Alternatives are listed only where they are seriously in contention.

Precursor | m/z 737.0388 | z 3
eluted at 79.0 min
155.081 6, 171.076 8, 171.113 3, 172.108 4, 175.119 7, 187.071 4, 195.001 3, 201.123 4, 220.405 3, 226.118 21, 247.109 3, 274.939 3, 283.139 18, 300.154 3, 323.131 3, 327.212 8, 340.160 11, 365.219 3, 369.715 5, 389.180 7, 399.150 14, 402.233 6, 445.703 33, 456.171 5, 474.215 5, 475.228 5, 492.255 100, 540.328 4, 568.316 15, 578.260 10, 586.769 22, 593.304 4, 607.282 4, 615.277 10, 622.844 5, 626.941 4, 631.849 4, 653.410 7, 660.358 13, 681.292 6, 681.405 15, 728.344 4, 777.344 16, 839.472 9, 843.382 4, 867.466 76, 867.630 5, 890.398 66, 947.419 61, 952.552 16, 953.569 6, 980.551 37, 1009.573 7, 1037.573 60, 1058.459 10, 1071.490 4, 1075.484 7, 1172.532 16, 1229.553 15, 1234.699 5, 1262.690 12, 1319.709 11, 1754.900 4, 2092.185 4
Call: RGLP(ox)GALGEIGPQGP(ox)P(ox)GDP(ox)GFR
Confidence: 70%
Peak identities:
155.081 6 internal GP, 171.076 8 internal P(ox)G, 171.113 3 internal GL, 172.108 4 n/a, 175.119 7 y1, 187.071 4 internal GE, 195.001 3 n/a, 201.123 4 n/a, 220.405 3 n/a, 226.118 21 internal PQ, 247.109 3 n/a, 274.939 3 n/a, 283.139 18 internal GPQ, 300.154 3 internal LGE, 323.131 3 n/a, 327.212 8 b3, 340.160 11 internal GPQG, 365.219 3 n/a, 369.715 5 b8 2+, 389.180 7 y7 2+, 399.150 14 internal P(ox)P(ox)GD, 402.233 6 n/a, 445.703 33 y8 2+, 456.171 5 internal P(ox)GDP(ox)G, 474.215 5 y9 2+, 475.228 5 y4-NH3, 492.255 100 y4, 540.328 4 a6, 568.316 15 b6, 578.260 10 y11-NH3 2+, 586.769 22 y11 2+, 593.304 4 n/a, 607.282 4 y5, 615.277 10 y12 2+, 622.844 5 b13-H2O 2+, 626.941 4 n/a, 631.849 4 b13 2+, 653.410 7 a7, 660.358 13 b14 2+, 681.292 6 n/a, 681.405 15 b7, 728.344 4 n/a, 777.344 16 y7, 839.472 9 a9, 843.382 4 n/a, 867.466 76 b9, 867.630 5 n/a, 890.398 66 y8, 947.419 61 y9, 952.552 16 a10, 953.569 6 n/a, 980.551 37 b10, 1009.573 7 a11, 1037.573 60 b11, 1058.459 10 y10-NH3, 1071.490 4 n/a, 1075.484 7 y10, 1172.532 16 y11, 1229.553 15 y12, 1234.699 5 n/a, 1262.690 12 b13, 1319.709 11 b14, 1754.900 4 n/a, 2092.185 4 n/a

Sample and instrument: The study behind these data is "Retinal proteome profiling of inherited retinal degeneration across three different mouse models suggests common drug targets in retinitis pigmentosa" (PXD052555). The analysed material came from Mus musculus. Sample details: material: retina; genotype: Pde6b rd10 homozygous; health: retinitis pigmentosa model; time: postnatal day 38; setting: dark rearing to postnatal day 28, then cyclic light rearing for 9 days; sex: female. The protease used was trypsin. Instrument: Q Exactive, HCD.